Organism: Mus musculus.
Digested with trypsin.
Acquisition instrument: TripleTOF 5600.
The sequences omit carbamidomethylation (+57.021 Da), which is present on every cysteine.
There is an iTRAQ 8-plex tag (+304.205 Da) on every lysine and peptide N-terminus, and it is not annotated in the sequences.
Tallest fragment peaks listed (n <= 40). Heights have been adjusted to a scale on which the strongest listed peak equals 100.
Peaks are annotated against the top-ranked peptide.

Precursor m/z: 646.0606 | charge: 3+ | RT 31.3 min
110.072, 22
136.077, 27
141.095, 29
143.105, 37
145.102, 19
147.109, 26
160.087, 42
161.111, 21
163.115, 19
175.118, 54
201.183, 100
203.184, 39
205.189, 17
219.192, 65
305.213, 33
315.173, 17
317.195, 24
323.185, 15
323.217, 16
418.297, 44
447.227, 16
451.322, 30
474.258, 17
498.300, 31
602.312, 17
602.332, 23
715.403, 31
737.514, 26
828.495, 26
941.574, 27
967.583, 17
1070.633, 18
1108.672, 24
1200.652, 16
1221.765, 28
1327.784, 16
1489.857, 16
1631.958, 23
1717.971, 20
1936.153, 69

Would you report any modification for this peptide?
Negative.

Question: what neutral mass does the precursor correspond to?
Taking the proton mass 1.00728 off the m/z and then multiplying by 3 gives 1935.160 Da.

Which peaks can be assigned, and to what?
175.118 -> y1 +R, 474.258 -> y4 +AVE, 602.332 -> y5 +Q, 715.403 -> y6 +I, 828.495 -> y7 +L, 941.574 -> y8 +L, 1070.633 -> y9 +E, 737.514 -> b1 +K, 498.300 -> b3(2+) +EE, 1108.672 -> b4 +L, 1221.765 -> b5 +L, 1936.153 -> precursor, 305.213 -> cleaved tag

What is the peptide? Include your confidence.
KEELLIQAVER
Probability correct: 99%

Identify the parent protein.
ESF1 homolog (Esf1, Q3V1V3), residues 794 to 804.

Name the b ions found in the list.
b1, b3, b4 and b5.